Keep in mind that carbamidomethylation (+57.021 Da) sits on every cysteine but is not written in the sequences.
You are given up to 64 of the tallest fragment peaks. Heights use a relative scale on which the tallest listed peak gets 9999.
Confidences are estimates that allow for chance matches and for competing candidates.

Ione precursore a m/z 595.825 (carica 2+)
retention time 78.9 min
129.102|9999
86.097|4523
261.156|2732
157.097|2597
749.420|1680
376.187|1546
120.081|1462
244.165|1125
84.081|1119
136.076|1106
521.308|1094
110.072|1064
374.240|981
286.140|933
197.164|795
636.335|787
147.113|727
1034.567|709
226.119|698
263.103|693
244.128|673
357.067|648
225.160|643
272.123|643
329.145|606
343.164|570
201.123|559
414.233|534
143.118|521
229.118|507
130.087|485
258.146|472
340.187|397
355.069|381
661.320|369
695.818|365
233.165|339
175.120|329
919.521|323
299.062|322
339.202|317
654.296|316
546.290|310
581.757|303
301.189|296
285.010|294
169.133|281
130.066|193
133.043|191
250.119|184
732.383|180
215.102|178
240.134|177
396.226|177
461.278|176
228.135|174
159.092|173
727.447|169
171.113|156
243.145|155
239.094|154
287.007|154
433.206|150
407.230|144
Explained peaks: 84.081 K-NH3 immonium; 86.097 L/I immonium; 120.081 F immonium; 129.102 a2+; 130.087 y1-NH3+; 143.118 GI-CO internal; 147.113 y1+; 157.097 b2+; 171.113 GI internal; 201.123 ID-CO internal; 215.102 VD internal; 228.135 IN internal; 229.118 ID internal; 243.145 y2-H2O+; 244.128 a3+; 261.156 y2+; 263.103 DF internal; 272.123 b3+; 286.140 DGI internal; 329.145 b4+; 374.240 y3+; 376.187 IDF internal; 521.308 y4+; 636.335 y5+; 749.420 y6+; 919.521 y8+
Sequence: GVDGIIDFINK
ID confidence: almost certain, 99%
Other candidates: n/a
Modifications: none
Elemental formula: C54H87N13O17
Calculated monoisotopic mass: 1189.6343 Da
Intensity explained: 70%
Cleavages seen: 9 of 10
Measured neutral mass: 1189.635 Da
Order taken from the database: G1-V2

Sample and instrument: Organism: Dreissena polymorpha. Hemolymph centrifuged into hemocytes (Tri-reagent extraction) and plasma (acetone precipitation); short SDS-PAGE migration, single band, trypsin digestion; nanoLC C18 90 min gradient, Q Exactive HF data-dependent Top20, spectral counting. The peptides come from proteins digested with trypsin. Acquired on Q Exactive HF.